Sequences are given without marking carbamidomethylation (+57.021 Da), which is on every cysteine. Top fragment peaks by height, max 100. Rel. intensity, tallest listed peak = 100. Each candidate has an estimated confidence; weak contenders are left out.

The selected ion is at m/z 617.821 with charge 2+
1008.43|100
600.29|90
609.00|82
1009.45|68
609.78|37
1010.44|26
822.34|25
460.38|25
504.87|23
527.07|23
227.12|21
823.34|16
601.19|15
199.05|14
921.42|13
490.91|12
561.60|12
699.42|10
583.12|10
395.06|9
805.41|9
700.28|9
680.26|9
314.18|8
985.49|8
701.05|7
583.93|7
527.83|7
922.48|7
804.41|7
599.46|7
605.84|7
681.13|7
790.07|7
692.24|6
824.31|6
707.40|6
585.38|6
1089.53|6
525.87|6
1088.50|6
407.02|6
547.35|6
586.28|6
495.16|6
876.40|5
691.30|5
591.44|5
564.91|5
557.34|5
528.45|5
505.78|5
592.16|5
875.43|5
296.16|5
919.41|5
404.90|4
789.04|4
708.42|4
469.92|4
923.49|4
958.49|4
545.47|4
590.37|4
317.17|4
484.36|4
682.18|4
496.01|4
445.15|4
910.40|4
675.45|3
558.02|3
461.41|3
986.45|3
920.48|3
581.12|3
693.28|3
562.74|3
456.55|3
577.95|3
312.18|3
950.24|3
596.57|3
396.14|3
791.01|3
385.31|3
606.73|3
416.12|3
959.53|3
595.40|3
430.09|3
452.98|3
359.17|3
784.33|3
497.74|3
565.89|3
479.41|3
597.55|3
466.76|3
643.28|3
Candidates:
#1 IISVDDM[Oxidation]GAGIK (prob. 99%)
PTMs: oxidation on M7
Chemical formula: C52H91N13O19S
Theoretical neutral mass: 1233.6275 Da
Explained intensity: 43%
Source protein: Pyruvate kinase (CHLRE_06g280950v5, A0A2K3DPM5)
Position in protein: 643-654
Residues whose order the peaks leave open: M7-A9, G10-I11
Fragment assignments:
mz,ion
199.05,a2
227.12,b2
296.16,b3-18
314.18,b3
317.17,y3
385.31,a4
504.87,y10^2+
561.60,y11^2+
609.00,p-18^2+
643.28,b6
707.40,y7
804.41,y8-18
805.41,y8-17
822.34,y8
823.34,y8 M+1
921.42,y9
922.48,y9 M+1
1008.43,y10
1009.45,y10 M+1
1088.50,b11

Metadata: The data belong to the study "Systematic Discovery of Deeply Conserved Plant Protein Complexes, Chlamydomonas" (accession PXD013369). Species sampled: Chlamydomonas reinhardtii. The sample: run type: fraction series; strain: UTEX 2337 (cell wall-less); material: whole cells; extract: nuclear extract (CelLytic PN kit); method: size exclusion fractionation (BioSep-SEC-s4000), Orbitrap Fusion; fraction: 14. Enzyme used for proteolysis: trypsin. MS2 resolution: low (0.5 m/z tolerance).